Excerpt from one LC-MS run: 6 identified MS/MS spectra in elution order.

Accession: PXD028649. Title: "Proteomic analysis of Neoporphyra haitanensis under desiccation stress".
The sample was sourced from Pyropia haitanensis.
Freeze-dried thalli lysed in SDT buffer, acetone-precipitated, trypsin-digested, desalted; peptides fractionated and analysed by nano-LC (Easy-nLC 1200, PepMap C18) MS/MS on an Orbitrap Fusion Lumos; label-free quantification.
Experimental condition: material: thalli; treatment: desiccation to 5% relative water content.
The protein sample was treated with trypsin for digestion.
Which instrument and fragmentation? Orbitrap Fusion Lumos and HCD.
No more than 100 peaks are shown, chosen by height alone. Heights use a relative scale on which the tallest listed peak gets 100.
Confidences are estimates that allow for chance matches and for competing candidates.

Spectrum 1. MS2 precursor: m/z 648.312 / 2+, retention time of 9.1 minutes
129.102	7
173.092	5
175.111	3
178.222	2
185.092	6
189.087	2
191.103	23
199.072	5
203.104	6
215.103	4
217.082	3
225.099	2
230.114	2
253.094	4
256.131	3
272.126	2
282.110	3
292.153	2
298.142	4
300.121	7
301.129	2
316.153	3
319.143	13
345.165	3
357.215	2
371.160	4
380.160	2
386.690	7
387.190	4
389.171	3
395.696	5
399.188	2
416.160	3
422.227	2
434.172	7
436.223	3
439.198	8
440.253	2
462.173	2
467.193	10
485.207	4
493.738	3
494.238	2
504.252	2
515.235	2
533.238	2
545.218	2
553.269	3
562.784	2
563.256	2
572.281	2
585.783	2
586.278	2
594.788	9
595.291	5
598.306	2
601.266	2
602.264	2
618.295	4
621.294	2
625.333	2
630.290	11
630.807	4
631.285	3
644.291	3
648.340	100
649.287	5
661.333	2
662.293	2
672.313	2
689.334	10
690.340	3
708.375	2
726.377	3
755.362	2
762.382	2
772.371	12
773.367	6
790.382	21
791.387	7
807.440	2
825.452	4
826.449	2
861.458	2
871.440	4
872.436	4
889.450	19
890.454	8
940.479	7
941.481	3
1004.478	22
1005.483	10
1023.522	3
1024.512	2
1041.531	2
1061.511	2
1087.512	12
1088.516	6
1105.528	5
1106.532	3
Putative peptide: KVEM[Oxidation]NATVDTTA, very strong
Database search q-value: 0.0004
Precursor neutral mass: 1294.609 Da
Identified fragments: 191.10 (y2); 1004.48 (b9); 790.38 (b7); 889.45 (b8); 772.37 (b7-H2O); 1087.51 (b10-H2O); 689.33 (b6); 1005.48 (b9 13C); 594.79 (b11-H2O++); 890.45 (b8 13C); 386.69 (b7-H2O++); 434.17 (internal M[Oxidation]NAT); 791.39 (b7 13C); 940.48 (b9-CH4SO); 1088.52 (b10-H2O 13C); 185.09 (internal TT-H2O); 203.10 (internal TT); 173.09 (y2-H2O); 1105.53 (b10); 395.70 (b7++); 595.29 (b11-H2O++ 13C); 199.07 (internal DT-H2O); 298.14 (internal TVD-H2O); 387.19 (internal ATVD); 871.44 (b8-H2O); 825.45 (b8-CH4SO); 618.30 (b5); 215.10 (internal VD); 872.44 (b8-H2O 13C); 316.15 (internal TVD); 217.08 (internal DT); 690.34 (b6 13C); 175.11 (internal TT-CO); 436.22 (b8-H2O++); 1106.53 (b10 13C); 389.17 (y4-H2O); 553.27 (b10++); 941.48 (b9-CH4SO 13C); 493.74 (b9-H2O++); 672.31 (b6-NH3); 494.24 (b9-H2O++ 13C); 292.15 (y3); 1041.53 (b10-CH4SO); 440.25 (b4-CH4SO); 861.46 (a8); 762.38 (a7); 601.27 (b5-NH3); 504.25 (b4); 189.09 (internal DT-CO); 357.22 (b3); 625.33 (b6-CH4SO); 826.45 (b8-CH4SO 13C)

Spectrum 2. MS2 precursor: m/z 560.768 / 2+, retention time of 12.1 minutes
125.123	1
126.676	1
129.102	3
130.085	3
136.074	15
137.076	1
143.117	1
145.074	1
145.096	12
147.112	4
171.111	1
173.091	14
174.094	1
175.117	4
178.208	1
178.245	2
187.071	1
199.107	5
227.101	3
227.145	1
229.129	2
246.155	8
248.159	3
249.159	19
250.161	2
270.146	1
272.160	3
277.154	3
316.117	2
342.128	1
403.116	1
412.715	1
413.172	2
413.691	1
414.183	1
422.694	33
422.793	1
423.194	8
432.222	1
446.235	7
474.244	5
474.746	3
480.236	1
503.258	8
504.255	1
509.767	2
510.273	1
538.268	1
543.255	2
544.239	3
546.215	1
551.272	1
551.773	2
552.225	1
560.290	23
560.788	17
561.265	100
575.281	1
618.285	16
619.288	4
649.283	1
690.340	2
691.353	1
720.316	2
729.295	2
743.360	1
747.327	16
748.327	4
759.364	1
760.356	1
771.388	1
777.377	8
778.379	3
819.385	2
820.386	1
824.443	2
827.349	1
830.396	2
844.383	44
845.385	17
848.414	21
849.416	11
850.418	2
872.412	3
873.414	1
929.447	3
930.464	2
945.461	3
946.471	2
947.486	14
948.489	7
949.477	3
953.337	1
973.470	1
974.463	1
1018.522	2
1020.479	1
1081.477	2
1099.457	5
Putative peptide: YLPEDAQER, very strong
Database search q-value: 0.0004
Precursor neutral mass: 1119.521 Da
Identified fragments: 844.38 (y7); 422.69 (y7++); 249.16 (a2); 845.39 (y7 13C); 618.29 (b5); 747.33 (y6); 136.07 (Imm-Y); 423.19 (y7++ 13C); 503.26 (b4); 175.12 (y1); 748.33 (y6 13C); 619.29 (b5 13C); 277.15 (b2); 551.77 (precursor-H2O++); 250.16 (a2 13C); 316.12 (internal EDA); 342.13 (internal PED); 413.69 (y7-H2O++); 414.18 (y7-NH3++); 827.35 (y7-NH3); 432.22 (y3); 187.07 (internal DA); 137.08 (Imm-Y 13C)

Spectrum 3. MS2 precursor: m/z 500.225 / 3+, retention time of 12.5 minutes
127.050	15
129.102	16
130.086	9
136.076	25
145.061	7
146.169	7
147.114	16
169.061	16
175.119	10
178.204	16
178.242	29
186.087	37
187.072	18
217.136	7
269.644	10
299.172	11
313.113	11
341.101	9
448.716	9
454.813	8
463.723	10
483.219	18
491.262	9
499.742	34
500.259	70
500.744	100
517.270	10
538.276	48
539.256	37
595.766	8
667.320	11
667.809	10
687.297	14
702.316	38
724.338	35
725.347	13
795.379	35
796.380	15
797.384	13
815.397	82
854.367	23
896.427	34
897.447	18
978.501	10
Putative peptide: GDGEIMTAGEPEHR, strong
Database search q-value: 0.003
Precursor neutral mass: 1497.653 Da
Identified fragments: 538.28 (y4); 795.38 (y7); 724.34 (y6); 896.43 (y8); 796.38 (y7 13C); 797.38 (y7 13C2); 725.35 (y6 13C); 667.32 (y5); 269.64 (y4++); 175.12 (y1); 448.72 (y8++); 145.06 (a2)

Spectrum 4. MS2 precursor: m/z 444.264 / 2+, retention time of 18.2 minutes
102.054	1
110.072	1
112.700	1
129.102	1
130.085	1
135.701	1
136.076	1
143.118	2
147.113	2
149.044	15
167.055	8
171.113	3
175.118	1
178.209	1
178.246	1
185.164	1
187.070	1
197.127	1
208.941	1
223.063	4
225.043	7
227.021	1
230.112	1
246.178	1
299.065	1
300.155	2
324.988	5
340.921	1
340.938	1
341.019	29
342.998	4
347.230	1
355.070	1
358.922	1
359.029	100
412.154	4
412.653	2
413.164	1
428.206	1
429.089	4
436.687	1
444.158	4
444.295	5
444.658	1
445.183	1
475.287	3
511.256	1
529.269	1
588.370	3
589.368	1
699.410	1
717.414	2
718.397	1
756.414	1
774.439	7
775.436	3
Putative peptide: LGELGATVK, strong
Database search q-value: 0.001
Precursor neutral mass: 886.513 Da
Identified fragments: 774.44 (y8); 475.29 (y5); 171.11 (b2); 588.37 (y6); 775.44 (y8 13C); 717.41 (y7); 143.12 (a2); 147.11 (y1); 300.16 (b3); 347.23 (y3); 129.10 (y1-H2O); 130.09 (y1-NH3); 246.18 (y2); 589.37 (y6 13C); 102.05 (Imm-E)

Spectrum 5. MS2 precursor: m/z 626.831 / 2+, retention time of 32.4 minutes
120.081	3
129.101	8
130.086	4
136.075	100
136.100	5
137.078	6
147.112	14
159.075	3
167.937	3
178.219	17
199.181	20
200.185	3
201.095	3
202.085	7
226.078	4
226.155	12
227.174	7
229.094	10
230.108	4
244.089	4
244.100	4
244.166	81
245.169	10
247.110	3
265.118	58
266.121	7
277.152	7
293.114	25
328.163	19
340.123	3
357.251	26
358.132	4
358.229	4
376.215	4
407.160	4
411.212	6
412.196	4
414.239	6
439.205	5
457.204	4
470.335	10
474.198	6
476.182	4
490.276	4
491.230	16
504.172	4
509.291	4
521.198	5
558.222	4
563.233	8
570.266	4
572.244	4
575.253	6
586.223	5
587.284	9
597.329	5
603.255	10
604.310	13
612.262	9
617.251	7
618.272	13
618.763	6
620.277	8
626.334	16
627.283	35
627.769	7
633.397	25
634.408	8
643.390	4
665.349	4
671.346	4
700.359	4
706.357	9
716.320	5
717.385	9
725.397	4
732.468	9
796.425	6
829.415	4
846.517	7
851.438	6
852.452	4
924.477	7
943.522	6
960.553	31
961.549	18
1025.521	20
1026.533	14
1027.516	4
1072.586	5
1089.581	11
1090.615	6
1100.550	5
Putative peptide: YENNVYILPK, very strong
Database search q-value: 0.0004
Precursor neutral mass: 1251.647 Da
Identified fragments: 136.08 (Imm-Y); 244.17 (y2); 265.12 (a2); 960.55 (y8); 357.25 (y3); 633.40 (y5); 293.11 (b2); 199.18 (internal IL-CO); 328.16 (internal NNV); 961.55 (y8 13C); 491.23 (internal NNVY); 147.11 (y1); 226.16 (y2-H2O); 1089.58 (y9); 603.26 (b5-NH3); 470.34 (y4); 245.17 (y2 13C); 229.09 (internal NN); 732.47 (y6); 129.10 (y1-H2O); 620.28 (b5); 846.52 (y7); 227.17 (internal IL); 266.12 (a2 13C); 943.52 (y8-NH3); 137.08 (Imm-Y 13C); 1072.59 (y9-NH3); 521.20 (b4); 504.17 (b4-NH3); 130.09 (y1-NH3); 457.20 (internal ENNV); 407.16 (b3); 358.23 (y6-NH3++); 200.19 (internal IL-CO 13C)

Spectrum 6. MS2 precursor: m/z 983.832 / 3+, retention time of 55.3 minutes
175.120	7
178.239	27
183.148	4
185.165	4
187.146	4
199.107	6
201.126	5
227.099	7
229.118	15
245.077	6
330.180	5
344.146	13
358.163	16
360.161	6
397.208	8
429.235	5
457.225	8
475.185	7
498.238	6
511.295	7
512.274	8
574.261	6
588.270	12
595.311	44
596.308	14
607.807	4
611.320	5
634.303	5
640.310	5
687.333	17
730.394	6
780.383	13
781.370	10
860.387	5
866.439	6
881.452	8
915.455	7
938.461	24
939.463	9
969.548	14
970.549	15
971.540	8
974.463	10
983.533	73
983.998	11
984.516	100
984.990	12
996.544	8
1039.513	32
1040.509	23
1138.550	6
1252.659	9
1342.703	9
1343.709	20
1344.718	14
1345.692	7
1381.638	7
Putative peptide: LDEVMVVEPLATGTLENVTGTGQPTSYK, strong
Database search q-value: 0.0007
Precursor neutral mass: 2948.474 Da
Identified fragments: 595.31 (y5); 1039.51 (y10); 938.46 (y9); 1040.51 (y10 13C); 687.33 (b6); 358.16 (b3); 229.12 (b2); 780.38 (y7); 344.15 (internal DEV); 588.27 (b5); 939.46 (y9 13C); 881.45 (y8); 457.23 (b4); 397.21 (y3); 1381.64 (y13); 475.19 (internal DEVM); 915.46 (b8); 360.16 (internal EVM); 199.11 (y3++); 245.08 (internal DE); 429.24 (a4); 201.13 (a2)